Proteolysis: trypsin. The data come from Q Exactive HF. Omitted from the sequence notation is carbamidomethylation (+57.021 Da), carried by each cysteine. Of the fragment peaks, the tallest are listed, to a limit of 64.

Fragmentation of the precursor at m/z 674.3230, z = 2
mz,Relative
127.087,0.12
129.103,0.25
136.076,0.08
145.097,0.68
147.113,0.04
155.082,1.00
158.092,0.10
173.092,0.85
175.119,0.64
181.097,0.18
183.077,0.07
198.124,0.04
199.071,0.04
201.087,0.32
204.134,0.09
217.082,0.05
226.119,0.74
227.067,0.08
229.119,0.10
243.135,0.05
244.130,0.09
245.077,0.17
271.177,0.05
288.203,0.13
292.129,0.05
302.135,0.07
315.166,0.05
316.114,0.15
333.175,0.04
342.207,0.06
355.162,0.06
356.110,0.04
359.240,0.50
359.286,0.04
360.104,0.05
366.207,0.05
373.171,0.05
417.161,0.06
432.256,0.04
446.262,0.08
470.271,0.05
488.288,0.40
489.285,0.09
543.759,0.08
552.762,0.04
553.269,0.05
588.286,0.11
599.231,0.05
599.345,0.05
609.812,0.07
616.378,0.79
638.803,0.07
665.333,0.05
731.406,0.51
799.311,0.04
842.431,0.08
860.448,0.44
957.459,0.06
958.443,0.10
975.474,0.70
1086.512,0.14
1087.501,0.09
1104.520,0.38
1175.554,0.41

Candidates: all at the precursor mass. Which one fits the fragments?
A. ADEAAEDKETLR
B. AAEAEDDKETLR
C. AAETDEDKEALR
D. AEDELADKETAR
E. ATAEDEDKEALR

The peptide is ATAEDEDKEALR (E). How many b and y ions does each candidate match? 4 for A, 3 for B, 11 for C, 4 for D and 17 for E.

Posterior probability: 99%
Peak assignments:
145.10 → a2
155.08 → b2-H2O
158.09 → y1-NH3
173.09 → b2
175.12 → y1
183.08 → AE-H2O internal
201.09 → AE internal
217.08 → ED-CO internal
226.12 → b3-H2O
227.07 → ED-H2O internal
244.13 → b3
245.08 → ED internal
271.18 → y2-NH3
288.20 → y2
302.14 → TAE internal
316.11 → AED internal
355.16 → b4-H2O
359.24 → y3
360.10 → DED internal
366.21 → y6 2+
373.17 → b4
417.16 → TAED internal
470.27 → y4-H2O
488.29 → y4
543.76 → y9-H2O 2+
552.76 → y9 2+
588.29 → y10 2+
599.23 → b6-H2O
616.38 → y5
638.80 → y11 2+
731.41 → y6
842.43 → y7-H2O
860.45 → y7
957.46 → y8-H2O
958.44 → y8-NH3
975.47 → y8
1086.51 → y9-H2O
1104.52 → y9
1175.55 → y10